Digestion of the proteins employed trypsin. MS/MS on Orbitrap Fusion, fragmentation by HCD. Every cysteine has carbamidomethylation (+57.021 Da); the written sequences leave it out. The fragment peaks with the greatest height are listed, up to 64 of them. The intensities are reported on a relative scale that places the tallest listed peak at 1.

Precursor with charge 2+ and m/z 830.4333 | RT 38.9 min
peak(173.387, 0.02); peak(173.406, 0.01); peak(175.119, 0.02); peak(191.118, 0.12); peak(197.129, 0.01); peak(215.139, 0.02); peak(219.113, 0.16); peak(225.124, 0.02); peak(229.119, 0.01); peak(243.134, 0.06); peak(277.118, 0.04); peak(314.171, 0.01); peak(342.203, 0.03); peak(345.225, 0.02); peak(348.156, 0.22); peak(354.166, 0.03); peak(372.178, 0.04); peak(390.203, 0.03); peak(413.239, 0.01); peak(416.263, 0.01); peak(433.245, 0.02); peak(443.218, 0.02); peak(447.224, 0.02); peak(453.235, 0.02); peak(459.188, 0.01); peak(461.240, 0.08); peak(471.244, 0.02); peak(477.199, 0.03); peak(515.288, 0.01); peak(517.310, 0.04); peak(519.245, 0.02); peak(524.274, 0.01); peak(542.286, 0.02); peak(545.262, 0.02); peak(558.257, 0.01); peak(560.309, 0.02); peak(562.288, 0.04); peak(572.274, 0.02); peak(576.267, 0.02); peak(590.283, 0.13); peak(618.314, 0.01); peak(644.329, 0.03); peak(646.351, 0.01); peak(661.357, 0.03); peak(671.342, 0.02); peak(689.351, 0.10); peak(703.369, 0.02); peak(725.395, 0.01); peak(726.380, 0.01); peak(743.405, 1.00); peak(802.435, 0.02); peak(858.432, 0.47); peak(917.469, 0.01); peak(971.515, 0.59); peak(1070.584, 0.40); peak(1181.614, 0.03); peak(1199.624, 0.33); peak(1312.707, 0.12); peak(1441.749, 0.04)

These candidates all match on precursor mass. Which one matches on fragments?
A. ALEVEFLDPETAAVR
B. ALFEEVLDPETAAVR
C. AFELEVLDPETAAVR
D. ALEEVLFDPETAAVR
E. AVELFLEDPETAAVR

Option C. Match counts for b and y ions: 14 for A, 15 for B, 19 for C, 12 for D and 11 for E.

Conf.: 99%
Annotated peaks:
- 175.12: y1
- 191.12: a2
- 215.14: internal-EL-CO
- 219.11: b2
- 225.12: internal-EL-H2O
- 229.12: internal-EV
- 243.13: internal-EL
- 277.12: internal-FE
- 342.20: internal-LEV
- 345.23: y3
- 348.16: b3
- 354.17: internal-ELE-H2O
- 372.18: internal-ELE
- 390.20: internal-FEL
- 416.26: y4
- 433.25: a4
- 461.24: b4
- 471.24: internal-ELEV
- 517.31: y5
- 519.25: internal-FELE
- 562.29: a5
- 572.27: b5-H2O
- 590.28: b5
- 646.35: y6
- 661.36: a6
- 671.34: b6-H2O
- 689.35: b6
- 725.40: y7-H2O
- 726.38: y7-NH3
- 743.41: y7
- 802.44: b7
- 858.43: y8
- 917.47: b8
- 971.52: y9
- 1070.58: y10
- 1181.61: y11-H2O
- 1199.62: y11
- 1312.71: y12
- 1441.75: y13